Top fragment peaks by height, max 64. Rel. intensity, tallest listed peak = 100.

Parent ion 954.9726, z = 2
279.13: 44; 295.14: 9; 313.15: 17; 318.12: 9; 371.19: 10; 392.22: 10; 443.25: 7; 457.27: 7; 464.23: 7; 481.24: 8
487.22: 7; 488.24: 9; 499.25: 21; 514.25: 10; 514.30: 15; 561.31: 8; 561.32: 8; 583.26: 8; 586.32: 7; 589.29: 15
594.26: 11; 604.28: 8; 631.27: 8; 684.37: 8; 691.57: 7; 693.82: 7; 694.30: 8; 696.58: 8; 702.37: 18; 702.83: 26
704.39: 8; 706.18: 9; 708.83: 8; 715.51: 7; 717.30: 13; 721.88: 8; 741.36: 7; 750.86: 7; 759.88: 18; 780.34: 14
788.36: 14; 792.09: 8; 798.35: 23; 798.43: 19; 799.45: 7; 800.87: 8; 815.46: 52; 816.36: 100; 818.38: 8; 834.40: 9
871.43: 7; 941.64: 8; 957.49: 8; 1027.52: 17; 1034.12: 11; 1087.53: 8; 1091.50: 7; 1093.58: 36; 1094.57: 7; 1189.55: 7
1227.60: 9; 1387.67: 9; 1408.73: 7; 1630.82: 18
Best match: STEPSQSVPLYNTLLPY
Conf.: probable, 90%
Mods: none; Chemical formula: C87H133N19O29; Calculated monoisotopic mass: 1907.9517 Da; Error: -11.0 ppm; Cleavages seen: 6 of 16; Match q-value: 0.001; Precursor neutral mass: 1907.931 Da; Residues the ladder does not order: S1-E3, P4-S7, P9-Y11, N12-L14, P16-Y17
Identified fragments:
279.13 y2
392.22 y3
1093.58 y9
318.12 b3
717.30 b7
816.36 b8
1189.55 b11
1630.82 b15
702.37 y6-H2O
798.35 b8-H2O
788.36 a8
295.14 internal PSQ-H2O
313.15 internal PSQ
488.24 internal PLYN
499.25 internal PSQSV
589.29 internal PLYNT

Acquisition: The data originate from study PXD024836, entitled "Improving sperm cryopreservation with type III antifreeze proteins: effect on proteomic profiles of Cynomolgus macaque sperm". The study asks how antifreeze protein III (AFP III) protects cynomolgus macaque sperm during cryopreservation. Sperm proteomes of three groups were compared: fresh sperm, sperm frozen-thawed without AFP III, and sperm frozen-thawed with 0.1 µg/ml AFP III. enzyme=trypsin. Instrument | timsTOF Pro.